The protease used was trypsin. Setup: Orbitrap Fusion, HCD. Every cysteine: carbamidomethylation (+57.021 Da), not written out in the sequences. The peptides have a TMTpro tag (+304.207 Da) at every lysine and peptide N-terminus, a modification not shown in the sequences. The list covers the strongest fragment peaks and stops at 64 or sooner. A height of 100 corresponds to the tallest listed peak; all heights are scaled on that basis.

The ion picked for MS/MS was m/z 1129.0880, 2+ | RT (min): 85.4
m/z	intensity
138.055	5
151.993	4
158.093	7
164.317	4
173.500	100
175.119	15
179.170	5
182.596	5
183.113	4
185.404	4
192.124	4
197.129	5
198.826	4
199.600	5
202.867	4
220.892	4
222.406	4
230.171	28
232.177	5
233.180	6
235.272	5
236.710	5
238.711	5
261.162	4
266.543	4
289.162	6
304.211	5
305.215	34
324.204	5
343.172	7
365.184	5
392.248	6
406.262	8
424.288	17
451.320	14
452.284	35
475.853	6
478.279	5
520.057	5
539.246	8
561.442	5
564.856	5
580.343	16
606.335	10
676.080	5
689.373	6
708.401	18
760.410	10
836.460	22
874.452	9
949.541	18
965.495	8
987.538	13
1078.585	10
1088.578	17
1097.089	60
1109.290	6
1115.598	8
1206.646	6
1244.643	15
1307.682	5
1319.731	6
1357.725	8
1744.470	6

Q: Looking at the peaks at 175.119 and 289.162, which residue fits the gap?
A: gap=114.043; residue=asparagine (N); residue mass=114.043

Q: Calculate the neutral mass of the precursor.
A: 2256.161 Da = 2 × (m/z − 1.00728).

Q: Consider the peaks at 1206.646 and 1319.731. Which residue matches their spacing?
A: Delta = 113.085; match: leucine or isoleucine (L/I) (residue mass 113.084).

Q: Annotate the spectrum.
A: 175.119 [y1], 289.162 [y2], 606.335 [y5], 452.284 [b1], 580.343 [b2], 708.401 [b3], 836.460 [b4], 949.541 [b5], 1078.585 [b6], 1206.646 [b7], 1319.731 [b8], 158.093 [y1-17], 689.373 [y6-64], 760.410 [y7-64], 874.452 [y8-64], 987.538 [y9-64], 1115.598 [y10-64], 1244.643 [y11-64], 1357.725 [y12-64], 424.288 [a1], 1097.089 [parent-64^2], 305.215 [tag ion]

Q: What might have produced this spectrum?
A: FQQQLEQLNAM[Oxidation]GFLNR
Assignment confidence: 0.99
Could also be: none found

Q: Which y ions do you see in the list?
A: y1, y2 and y5.

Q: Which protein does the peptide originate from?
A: Ubiquilin 2 (Ubqln2, D4AA63), residues 596 to 611.